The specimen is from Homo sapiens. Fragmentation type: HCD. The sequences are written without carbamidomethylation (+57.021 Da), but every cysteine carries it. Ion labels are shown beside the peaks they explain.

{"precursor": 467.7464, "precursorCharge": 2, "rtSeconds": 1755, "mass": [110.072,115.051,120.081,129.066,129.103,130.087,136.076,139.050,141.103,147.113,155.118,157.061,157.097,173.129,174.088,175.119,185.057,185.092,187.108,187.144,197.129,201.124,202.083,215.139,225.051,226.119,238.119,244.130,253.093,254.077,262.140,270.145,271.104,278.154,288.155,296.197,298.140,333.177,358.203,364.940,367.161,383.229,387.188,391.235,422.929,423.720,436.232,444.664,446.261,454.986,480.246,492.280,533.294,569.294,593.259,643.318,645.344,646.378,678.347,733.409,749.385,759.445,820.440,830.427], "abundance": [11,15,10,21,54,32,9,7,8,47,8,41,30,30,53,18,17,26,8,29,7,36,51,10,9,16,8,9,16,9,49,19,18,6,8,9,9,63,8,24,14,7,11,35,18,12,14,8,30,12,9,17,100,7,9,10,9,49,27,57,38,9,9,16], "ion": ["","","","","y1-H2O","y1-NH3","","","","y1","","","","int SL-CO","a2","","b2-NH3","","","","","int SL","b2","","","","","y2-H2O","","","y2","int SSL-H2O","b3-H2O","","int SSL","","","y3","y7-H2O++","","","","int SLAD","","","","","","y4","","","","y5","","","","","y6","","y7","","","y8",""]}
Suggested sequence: NSSLSLADK, 99%
Modifications: none
Molecular formula: C38H67N11O16
Bonds covered: 8 of 8
Source protein: Arrestin domain-containing protein 1 (ARRDC1, Q8N5I2)
Protein positions: 68-76
Taxon: Homo sapiens
Precursor neutral mass: 933.478 Da
Order not fixed by the main ion series: none